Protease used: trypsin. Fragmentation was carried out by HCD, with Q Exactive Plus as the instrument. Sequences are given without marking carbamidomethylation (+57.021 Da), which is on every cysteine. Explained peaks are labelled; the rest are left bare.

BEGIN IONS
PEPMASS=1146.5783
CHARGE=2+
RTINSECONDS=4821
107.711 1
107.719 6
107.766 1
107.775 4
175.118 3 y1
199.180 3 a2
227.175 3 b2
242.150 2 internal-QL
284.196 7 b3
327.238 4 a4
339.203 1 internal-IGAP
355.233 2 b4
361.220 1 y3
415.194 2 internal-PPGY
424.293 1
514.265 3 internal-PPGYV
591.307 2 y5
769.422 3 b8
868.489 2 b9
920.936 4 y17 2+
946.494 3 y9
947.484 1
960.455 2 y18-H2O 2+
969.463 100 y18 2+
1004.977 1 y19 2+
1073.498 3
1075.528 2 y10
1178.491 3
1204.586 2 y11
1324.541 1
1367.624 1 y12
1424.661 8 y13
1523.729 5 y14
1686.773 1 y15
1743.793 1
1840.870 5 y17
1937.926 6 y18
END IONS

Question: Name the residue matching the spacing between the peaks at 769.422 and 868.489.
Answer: It works out to 99.067, which fits valine (V) (residue mass 99.068).

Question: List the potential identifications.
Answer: LIGAPPGYVGYEEGGQLTESVR
Chance of being right: 0.99